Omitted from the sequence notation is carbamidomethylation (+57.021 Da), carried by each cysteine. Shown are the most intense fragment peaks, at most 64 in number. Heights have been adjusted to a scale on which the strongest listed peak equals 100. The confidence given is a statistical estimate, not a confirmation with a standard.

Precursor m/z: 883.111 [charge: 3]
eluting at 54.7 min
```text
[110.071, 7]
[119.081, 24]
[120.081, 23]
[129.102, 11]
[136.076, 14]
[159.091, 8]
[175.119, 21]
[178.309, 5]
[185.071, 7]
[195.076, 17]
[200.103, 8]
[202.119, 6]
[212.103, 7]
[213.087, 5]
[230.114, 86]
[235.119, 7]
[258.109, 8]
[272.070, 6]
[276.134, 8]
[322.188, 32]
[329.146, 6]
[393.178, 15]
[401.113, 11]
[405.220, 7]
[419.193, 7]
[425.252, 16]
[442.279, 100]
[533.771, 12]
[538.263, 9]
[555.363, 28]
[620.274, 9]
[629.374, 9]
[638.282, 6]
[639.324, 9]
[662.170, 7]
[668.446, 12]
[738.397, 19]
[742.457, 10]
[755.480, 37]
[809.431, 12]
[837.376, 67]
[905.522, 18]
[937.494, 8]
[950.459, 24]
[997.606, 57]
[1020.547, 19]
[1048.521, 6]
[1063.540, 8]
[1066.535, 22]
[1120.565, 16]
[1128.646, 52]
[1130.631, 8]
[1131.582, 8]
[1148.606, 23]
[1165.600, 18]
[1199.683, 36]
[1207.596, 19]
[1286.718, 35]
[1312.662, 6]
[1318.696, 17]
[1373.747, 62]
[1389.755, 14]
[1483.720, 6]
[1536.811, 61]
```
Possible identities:
  HPFASVVAQEVFQSGIIPSDTDFR, 99%
Modifications: none | Matched intensity: 29% | Bond coverage: 16 of 23 | Protein: Endoplasmic reticulum metallopeptidase 1 (ERMP1, Q7Z2K6) | Protein positions: 308-331 | Species: Homo sapiens | Observed mass: 2646.311 Da | Order not fixed by the main ion series: H1-P2, F3-V6, P18-D20, T21-D22
Peak labels:
```text
[110.071, 7] imm H
[119.081, 24] ?
[120.081, 23] imm F
[129.102, 11] ?
[136.076, 14] ?
[159.091, 8] ?
[175.119, 21] y1
[178.309, 5] ?
[185.071, 7] ?
[195.076, 17] ?
[200.103, 8] ?
[202.119, 6] ?
[212.103, 7] ?
[213.087, 5] ?
[230.114, 86] ?
[235.119, 7] b2
[258.109, 8] ?
[272.070, 6] ?
[276.134, 8] ?
[322.188, 32] y2
[329.146, 6] internal AQE
[393.178, 15] ?
[401.113, 11] ?
[405.220, 7] b8(2+)
[419.193, 7] y7(2+)
[425.252, 16] ?
[442.279, 100] ?
[533.771, 12] b10(2+)
[538.263, 9] y4
[555.363, 28] ?
[620.274, 9] ?
[629.374, 9] ?
[638.282, 6] ?
[639.324, 9] b6
[662.170, 7] ?
[668.446, 12] ?
[738.397, 19] b7
[742.457, 10] ?
[755.480, 37] ?
[809.431, 12] b8
[837.376, 67] y7
[905.522, 18] ?
[937.494, 8] b9
[950.459, 24] y8
[997.606, 57] ?
[1020.547, 19] ?
[1048.521, 6] b10-H2O
[1063.540, 8] y9
[1066.535, 22] b10
[1120.565, 16] y10
[1128.646, 52] ?
[1130.631, 8] ?
[1131.582, 8] ?
[1148.606, 23] ?
[1165.600, 18] b11
[1199.683, 36] ?
[1207.596, 19] y11
[1286.718, 35] ?
[1312.662, 6] b12
[1318.696, 17] ?
[1373.747, 62] ?
[1389.755, 14] ?
[1483.720, 6] ?
[1536.811, 61] ?
```
Probable co-eluting peptide: TQYSSAMLESLLPGIR (2+, m/z 883.46): b2 230.114, b3 393.178, y4 442.279, y5 555.363, b6 638.282, y6 668.446, y7 755.480, y9 997.606, y10 1128.646, y11 1199.683, y12 1286.718, y13 1373.747, y14 1536.811

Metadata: The sample was prepared from Homo sapiens. Sample conditions: strain: HEK293T; material: cells; genotype: overexpression of Flag-tagged Amuc_2172; treatment: bait: Flag-Amuc_2172; extract: anti-Flag immunoprecipitation. Enzymatic digestion was performed using trypsin. Precursors were fragmented using HCD; instrument: Orbitrap Fusion Lumos.